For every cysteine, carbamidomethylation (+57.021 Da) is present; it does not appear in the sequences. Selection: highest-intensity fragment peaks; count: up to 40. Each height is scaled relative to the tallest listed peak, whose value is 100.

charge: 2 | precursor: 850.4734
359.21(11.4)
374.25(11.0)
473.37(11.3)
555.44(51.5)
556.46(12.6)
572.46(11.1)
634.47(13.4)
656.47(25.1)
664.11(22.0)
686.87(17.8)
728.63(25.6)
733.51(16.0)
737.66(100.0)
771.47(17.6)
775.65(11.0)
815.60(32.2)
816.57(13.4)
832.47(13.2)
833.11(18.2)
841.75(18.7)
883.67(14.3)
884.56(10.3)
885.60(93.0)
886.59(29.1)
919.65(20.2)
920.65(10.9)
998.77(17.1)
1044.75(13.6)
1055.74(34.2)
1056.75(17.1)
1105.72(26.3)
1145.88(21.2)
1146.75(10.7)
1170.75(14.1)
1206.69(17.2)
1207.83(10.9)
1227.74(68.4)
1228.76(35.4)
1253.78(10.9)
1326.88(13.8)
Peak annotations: 374.25 = b3, 473.37 = b4, 555.44 = y5, 556.46 = y5 13C, 656.47 = y6, 664.11 = y13++, 728.63 = y14-H2O++, 737.66 = y14++, 771.47 = y7, 815.60 = b8, 816.57 = b8 13C, 841.75 = p-H2O++, 885.60 = y8, 886.59 = y8 13C, 998.77 = y9, 1044.75 = b10, 1055.74 = y10, 1056.75 = y10 13C, 1170.75 = y11, 1227.74 = y12, 1228.76 = y12 13C, 1326.88 = y13
Ranking:
#1 LIFVGDGINDTPVLAR: firm
Formula: C77H126N20O23 | Calculated mass: 1698.9305 Da | Share of listed intensity explained: 72% | Cleavages seen: 10 of 15 | Source protein: Cadmium, zinc and cobalt-transporting ATPase (cadA, O32219) | Species: Bacillus subtilis | Observed mass: 1698.932 Da | Order not fixed by the main ion series: P12-R16

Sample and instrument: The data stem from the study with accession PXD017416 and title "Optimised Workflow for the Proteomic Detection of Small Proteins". Species: Bacillus subtilis subsp. subtilis str. 168. Conditions of this sample: strain: 168 trp+; material: cells; extract: trypsin digest; method: LTQ Orbitrap Elite, CID. The protease used was trypsin. The peptide ions were fragmented by CID. Expect fragment mass errors of up to 0.5 m/z.